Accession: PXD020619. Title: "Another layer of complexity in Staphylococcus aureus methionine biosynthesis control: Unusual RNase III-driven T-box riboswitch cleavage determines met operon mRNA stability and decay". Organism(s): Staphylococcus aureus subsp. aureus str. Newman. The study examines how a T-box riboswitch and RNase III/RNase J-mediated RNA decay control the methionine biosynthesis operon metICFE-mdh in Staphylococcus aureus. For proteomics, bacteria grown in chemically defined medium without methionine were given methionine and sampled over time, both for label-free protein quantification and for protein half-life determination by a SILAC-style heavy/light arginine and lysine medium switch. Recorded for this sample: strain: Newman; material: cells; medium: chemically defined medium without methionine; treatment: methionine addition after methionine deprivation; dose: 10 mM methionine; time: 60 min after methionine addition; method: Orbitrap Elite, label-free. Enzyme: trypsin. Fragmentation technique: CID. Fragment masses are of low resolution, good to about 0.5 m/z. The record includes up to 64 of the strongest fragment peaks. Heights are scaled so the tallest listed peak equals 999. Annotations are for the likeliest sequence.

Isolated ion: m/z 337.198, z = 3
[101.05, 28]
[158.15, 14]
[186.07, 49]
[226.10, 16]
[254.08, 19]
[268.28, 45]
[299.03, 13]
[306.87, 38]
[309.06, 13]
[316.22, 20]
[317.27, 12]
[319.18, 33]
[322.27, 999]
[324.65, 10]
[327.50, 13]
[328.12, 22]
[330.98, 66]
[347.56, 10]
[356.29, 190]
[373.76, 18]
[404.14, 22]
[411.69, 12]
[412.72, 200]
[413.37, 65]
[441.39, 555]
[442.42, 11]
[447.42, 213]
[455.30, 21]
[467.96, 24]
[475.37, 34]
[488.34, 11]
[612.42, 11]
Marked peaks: 101.05 -> a1; 268.28 -> b5++; 306.87 -> y6++; 356.29 -> y7++; 412.72 -> y8++; 441.39 -> y9++; 475.37 -> y5
Best hit: (+57.02)-AGIVHASIGK
Confidence: likely
Neutral mass: 1008.572 Da